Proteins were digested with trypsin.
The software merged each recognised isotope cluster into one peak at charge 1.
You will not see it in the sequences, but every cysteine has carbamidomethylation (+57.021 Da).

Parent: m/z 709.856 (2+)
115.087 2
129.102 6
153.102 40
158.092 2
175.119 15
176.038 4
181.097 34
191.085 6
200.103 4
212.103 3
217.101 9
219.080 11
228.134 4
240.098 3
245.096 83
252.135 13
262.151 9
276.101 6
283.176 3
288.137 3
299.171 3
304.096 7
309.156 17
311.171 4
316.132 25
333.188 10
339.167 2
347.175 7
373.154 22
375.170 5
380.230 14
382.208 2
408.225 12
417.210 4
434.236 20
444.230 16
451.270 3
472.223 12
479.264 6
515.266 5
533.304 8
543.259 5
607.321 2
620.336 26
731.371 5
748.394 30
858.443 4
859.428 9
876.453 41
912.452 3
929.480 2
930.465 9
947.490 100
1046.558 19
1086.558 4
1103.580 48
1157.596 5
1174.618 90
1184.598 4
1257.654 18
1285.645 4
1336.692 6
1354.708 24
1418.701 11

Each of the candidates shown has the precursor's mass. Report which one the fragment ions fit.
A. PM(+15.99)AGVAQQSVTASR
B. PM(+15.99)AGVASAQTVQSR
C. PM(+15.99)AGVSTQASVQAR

PM(+15.99)AGVAQQSVTASR, candidate A. Matched b and y fragment ions: 17 for A, 12 for B and 9 for C.

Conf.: 95%
Other contenders: P(+15.99)MAGVAQQSVTASR 5%
Matched peaks (first sequence): {"175.119": "y1", "262.151": "y2", "333.188": "y3", "434.236": "y4", "533.304": "y5", "620.336": "y6", "748.394": "y7", "876.453": "y8", "947.490": "y9", "1046.558": "y10", "1103.580": "y11", "1174.618": "y12", "245.096": "b2", "316.132": "b3", "373.154": "b4", "472.223": "b5", "543.259": "b6", "158.092": "y1-17", "417.210": "y4-17", "731.371": "y7-17", "858.443": "y8-18", "859.428": "y8-17", "929.480": "y9-18", "930.465": "y9-17", "515.266": "y10-17^2+", "1086.558": "y11-17", "1157.596": "y12-17", "1257.654": "y13-64", "181.097": "b2-64", "252.135": "b3-64", "309.156": "b4-64", "408.225": "b5-64", "479.264": "b6-64", "607.321": "b7-64", "217.101": "a2", "288.137": "a3", "444.230": "a5", "1418.701": "prec", "191.085": "M(+15.99)A-28 internal", "200.103": "AQ internal", "219.080": "M(+15.99)A internal", "228.134": "AGV internal", "276.101": "M(+15.99)AG internal", "299.171": "VAQ internal", "375.170": "M(+15.99)AGV internal"}